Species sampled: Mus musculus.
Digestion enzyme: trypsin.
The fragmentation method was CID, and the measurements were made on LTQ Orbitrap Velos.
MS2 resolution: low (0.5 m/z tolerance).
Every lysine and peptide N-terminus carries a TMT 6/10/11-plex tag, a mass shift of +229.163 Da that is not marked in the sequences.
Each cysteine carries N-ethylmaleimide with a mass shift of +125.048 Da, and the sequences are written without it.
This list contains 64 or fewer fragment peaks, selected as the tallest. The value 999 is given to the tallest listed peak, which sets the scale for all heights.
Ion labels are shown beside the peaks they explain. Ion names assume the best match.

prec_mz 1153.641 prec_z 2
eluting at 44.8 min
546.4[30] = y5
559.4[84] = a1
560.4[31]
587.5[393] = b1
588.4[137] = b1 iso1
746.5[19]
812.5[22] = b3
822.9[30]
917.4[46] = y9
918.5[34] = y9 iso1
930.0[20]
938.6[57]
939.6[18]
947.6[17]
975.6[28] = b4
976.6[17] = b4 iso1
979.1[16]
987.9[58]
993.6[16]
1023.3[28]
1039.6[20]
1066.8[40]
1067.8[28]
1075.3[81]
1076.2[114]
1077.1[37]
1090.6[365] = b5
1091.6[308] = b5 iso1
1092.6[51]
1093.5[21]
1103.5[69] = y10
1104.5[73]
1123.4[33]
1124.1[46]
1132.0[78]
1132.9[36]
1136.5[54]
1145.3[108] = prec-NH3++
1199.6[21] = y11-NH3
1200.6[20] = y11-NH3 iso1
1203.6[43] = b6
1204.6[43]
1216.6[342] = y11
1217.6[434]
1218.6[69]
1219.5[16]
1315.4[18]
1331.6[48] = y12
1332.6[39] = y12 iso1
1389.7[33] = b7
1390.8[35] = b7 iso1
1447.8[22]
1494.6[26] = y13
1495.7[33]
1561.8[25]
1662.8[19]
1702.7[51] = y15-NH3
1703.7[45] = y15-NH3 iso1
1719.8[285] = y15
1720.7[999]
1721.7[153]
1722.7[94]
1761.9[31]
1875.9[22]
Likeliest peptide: KPQYDIWGNTVNVASR, 99%
Mods: only the fixed ones
Chemical formula: C98[13C]8H166N26[15N]2O29
Theoretical neutral mass: 2305.2585 Da
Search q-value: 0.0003